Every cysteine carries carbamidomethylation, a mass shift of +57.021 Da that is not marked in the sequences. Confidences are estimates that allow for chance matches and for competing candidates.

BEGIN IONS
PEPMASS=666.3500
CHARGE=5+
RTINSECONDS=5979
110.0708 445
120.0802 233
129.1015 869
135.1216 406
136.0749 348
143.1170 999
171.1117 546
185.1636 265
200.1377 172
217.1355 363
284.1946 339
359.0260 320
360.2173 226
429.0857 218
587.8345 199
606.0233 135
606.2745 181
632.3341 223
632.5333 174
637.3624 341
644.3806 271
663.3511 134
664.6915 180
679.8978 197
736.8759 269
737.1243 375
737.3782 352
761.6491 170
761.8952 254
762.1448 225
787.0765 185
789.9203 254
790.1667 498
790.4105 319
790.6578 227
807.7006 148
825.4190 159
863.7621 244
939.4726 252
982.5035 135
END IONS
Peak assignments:
y5++: 360.2173
y10++: 587.8345
y11++: 644.3806
y12++: 679.8978
y21+++: 787.0765
y22+++: 825.4190
y23+++: 863.7621
y26+++: 982.5035
y28^5: 632.3341
b2: 171.1117
b3: 284.1946
y1-H2O: 129.1015
a2: 143.1170
immonium H: 110.0708
immonium Y: 136.0749
y28^5 isotope: 632.5333
Candidate: AVIVKN[Deamidated]IDDGTSDRPYSHALVAGIDRYPRK
Assignment confidence: 65%
Close rivals: AVIVKNIDDGTSDRPYSHALVAGIDRYPRK with an M+1 precursor, 25%
Deamidation and a 13C precursor both add about 1 Da.
Source protein: Large ribosomal subunit protein eL27 (RPL27, P61353)
Organism: Homo sapiens

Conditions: The sample derives from Homo sapiens. Proteomic profiling of the brain-metastatic breast cancer cell line 231-BR, looking for biomarkers and therapeutic targets of brain metastasis. The runs appear to be fractions or samples (S1-S4) with replicate injections. Protease used: trypsin. The experiment used HCD for fragmentation.